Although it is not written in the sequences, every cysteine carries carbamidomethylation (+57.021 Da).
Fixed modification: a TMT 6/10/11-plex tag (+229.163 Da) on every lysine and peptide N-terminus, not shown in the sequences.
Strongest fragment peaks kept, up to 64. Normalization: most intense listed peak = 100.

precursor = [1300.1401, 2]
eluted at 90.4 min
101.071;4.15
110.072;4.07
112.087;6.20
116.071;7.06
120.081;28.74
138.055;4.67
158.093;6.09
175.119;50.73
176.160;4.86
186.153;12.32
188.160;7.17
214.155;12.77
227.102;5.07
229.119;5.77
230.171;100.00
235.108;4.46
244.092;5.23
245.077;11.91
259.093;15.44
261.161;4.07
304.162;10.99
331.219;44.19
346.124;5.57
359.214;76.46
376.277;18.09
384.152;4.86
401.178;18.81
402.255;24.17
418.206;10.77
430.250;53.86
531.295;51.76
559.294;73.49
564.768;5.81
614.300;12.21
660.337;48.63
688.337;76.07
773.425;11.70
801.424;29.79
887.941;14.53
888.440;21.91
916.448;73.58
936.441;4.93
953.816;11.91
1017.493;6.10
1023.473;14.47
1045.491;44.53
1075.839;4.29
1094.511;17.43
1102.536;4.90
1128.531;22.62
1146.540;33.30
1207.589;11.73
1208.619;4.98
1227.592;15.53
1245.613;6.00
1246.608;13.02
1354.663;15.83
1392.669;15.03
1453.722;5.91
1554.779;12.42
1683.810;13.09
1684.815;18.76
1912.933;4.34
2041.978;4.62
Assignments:
112.087,immonium R-NH3
120.081,immonium F
158.093,y1-NH3
175.119,y1
229.119,int LD
230.171,intact tag
235.108,int SF
244.092,int NE
245.077,int DE
259.093,int EE
261.161,int FL
304.162,y2
331.219,a1
346.124,int DET
359.214,b1
401.178,y3-NH3
402.255,a2
418.206,y3
430.250,b2
531.295,y4
559.294,b3
660.337,y5
688.337,b4
773.425,a5
801.424,b5
916.448,b6
936.441,y7
1017.493,a7
1023.473,y8
1045.491,b7
1094.511,y9
1128.531,b8-H2O
1146.540,b8
1207.589,y10
1227.592,b9-H2O
1245.613,b9
1354.663,y11
1392.669,b10
1453.722,y12
1554.779,y13
1683.810,y14
1684.815,y14 iso1
What it could be:
- EAEELDETVFLASFEEINER - 0.99
Mods: only the fixed ones
Error: +4.5 ppm
Intensity explained: 85%
Bond coverage: 18 of 19
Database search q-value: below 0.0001
From protein: Cardiomyopathy-associated protein 5 (Cmya5, Q70KF4)
Location: 3315-3334
Order not fixed by the main ion series: F14-E15

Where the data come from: Biological source: Mus musculus. Recorded for this sample: material: skeletal muscle. Digestion protease: trypsin. The instrument was Q Exactive HF.